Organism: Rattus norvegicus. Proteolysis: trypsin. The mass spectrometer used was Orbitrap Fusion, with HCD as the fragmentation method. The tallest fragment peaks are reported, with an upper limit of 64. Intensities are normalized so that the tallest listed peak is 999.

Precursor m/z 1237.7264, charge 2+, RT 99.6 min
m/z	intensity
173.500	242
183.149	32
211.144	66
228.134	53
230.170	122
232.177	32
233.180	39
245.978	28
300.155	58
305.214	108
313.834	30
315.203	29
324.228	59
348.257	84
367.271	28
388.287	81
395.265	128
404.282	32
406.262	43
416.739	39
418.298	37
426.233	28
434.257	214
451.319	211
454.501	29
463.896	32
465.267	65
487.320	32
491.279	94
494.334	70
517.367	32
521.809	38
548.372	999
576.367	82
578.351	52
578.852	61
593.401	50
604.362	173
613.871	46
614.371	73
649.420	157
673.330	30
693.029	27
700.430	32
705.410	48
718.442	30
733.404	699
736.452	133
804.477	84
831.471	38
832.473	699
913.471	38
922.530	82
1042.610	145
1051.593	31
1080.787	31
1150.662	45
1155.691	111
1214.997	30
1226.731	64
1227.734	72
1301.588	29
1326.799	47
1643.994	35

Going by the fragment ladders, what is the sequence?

The precursor appears at m/z 1237.7264 with charge 2+; its neutral mass is 2473.438 Da.

y fragments, read from the C-terminus, starting with one water and one proton (19.018):
y1 451.319: +432.301 = K(+304.21)
y2 548.372: +97.053 = P
y3 649.420: +101.048 = T
y4 736.452: +87.032 = S
y5 922.530: +186.078 = W
Remainder from the last y ion to MH+: 1551.92 = a stretch that the mass alone does not identify

b-ion series, N-terminus onward, starting at 1.007 (a proton):
b1 434.257: +433.250 = E with the terminal +304.21
b2 491.279: +57.022 = G
b3 604.362: +113.083 = L/I
b4 733.404: +129.042 = E
b5 832.473: +99.069 = V
b7 1042.610: +210.137 = possibly L/I + P
b8 1155.691: +113.081 = L/I
b9 1226.731: +71.040 = A

Given the precursor mass, the b ion at 1226.731 and the y ion at 922.530 break bonds that are 326.19 apart: a stretch that the mass alone does not identify

Together the steps give (+304.21)-EGLEV[210.137 Da]LA[326.19 Da]WSTPK(+304.21), with each open stretch written as its mass. L stands for leucine or isoleucine, which have the same mass.

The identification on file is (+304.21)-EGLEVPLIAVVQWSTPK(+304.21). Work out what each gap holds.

Gap 210.137 -> PL (210.137)
Gap 326.19 -> VVQ (326.195)
Whole peptide: calculated 2473.444 Da, measured 2473.438.

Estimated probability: 0.99
Annotation: internal PL-28 183.149 | internal PL 211.144 | internal VQ 228.134 | internal GLE 300.155 | tag ion 305.214 | internal PLI 324.228 | internal PLIA 395.265 | a1 406.262 | b1 434.257 | y1 451.319 | b2 491.279 | internal PLIAV 494.334 | y2 548.372 | a3 576.367 | internal PLIAVV 593.401 | b3 604.362 | y3 649.420 | a4 705.410 | y4-18 718.442 | b4 733.404 | y4 736.452 | a5 804.477 | b5 832.473 | y5 922.530 | b7 1042.610 | b8 1155.691 | b9 1226.731 | b9 13C 1227.734